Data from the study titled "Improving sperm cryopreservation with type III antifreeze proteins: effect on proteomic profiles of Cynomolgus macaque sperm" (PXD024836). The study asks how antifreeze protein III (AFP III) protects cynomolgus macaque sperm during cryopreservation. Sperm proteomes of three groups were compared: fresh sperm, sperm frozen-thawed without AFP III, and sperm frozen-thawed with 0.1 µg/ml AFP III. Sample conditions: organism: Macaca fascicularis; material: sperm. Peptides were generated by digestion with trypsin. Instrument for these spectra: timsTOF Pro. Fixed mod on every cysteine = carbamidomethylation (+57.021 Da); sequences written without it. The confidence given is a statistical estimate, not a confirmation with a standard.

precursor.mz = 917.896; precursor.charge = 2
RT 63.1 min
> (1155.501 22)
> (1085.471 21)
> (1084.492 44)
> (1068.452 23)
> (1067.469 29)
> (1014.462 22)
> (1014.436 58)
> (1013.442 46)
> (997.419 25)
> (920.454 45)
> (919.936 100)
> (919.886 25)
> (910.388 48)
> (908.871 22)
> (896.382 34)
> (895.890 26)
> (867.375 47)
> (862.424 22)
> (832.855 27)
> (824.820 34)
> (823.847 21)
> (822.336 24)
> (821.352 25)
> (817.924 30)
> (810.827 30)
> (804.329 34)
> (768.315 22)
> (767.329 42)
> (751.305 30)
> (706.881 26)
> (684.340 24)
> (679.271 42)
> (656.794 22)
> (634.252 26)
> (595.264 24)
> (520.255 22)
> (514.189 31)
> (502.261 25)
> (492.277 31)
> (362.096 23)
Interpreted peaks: none
Peptide call: none found
Neutral mass: 1833.777 Da